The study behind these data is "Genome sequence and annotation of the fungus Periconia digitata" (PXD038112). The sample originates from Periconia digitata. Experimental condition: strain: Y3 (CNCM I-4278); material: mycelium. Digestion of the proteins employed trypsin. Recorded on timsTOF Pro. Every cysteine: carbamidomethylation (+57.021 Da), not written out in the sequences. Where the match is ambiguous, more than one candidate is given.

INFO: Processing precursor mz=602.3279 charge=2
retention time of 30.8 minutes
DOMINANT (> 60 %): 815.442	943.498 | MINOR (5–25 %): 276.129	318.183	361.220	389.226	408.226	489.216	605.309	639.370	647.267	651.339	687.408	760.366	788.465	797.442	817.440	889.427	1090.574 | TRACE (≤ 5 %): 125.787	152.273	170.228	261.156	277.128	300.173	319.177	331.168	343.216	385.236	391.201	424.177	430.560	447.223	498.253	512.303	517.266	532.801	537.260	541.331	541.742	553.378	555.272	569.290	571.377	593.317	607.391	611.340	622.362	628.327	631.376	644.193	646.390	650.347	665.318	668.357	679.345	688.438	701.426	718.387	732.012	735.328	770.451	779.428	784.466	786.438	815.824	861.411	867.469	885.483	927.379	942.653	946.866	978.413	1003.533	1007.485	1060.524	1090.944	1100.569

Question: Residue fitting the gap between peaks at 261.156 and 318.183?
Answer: Observed 57.027, residue mass 57.021, matched to glycine (G).

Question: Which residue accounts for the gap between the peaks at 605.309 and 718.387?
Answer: The separation is 113.078, consistent with leucine or isoleucine (L/I) at residue mass 113.084.

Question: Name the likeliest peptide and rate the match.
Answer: IFGAPLSEIEK - secure, 99%

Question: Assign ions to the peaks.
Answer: 261.156 [b(2)], 300.173 [b(3)-18], 318.183 [b(3)], 361.220 [a(4)], 389.226 [b(4)], 408.226 [y(7)^2+], 593.317 [precursor-18^2+], 605.309 [y(5)], 718.387 [y(6)], 797.442 [y(7)-18], 815.442 [b(8)], 943.498 [y(9)], 1090.574 [y(10)]

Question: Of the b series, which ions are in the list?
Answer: b2, b3, b4 and b8.